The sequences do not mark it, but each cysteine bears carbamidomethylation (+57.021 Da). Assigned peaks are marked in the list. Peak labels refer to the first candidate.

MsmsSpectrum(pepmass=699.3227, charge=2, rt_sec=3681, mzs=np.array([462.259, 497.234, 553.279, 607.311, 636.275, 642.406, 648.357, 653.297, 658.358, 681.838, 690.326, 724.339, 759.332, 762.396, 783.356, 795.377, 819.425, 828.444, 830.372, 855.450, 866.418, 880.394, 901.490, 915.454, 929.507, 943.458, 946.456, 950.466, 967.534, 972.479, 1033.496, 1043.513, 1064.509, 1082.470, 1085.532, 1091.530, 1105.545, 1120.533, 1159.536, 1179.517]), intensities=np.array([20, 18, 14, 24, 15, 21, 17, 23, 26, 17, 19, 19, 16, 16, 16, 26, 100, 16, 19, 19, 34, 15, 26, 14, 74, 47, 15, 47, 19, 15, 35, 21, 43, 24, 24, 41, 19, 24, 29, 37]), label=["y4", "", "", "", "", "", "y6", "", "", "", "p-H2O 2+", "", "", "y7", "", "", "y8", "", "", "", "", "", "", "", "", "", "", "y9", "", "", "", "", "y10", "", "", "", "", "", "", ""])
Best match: AFDNMGNSVTDVK [very high, 99%]
Modifications: none | Mass error: +1.1 ppm | Matched intensity: 25% | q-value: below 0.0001 | Protein: Poly(A) RNA export protein, putative (BN1205_019780, B9PIC9) | Location: 311-323 | Residues the ladder does not order: A1-D3, S8-V9, T10-K13

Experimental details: Organisms in this study: Homo sapiens and Toxoplasma gondii RH. The sample: strain: RH AP2XII-1 mAID / AP2XI-2 mAID; material: infected human foreskin fibroblast cells; genotype: AP2XII-1 and AP2XI-2 conditional double knockdown (auxin-inducible degron); treatment: indole-3-acetic acid (AP2 depletion); time: 48 h; medium: DMEM with 10% fetal bovine serum. The proteins were cleaved with trypsin. The instrument was Q Exactive HF.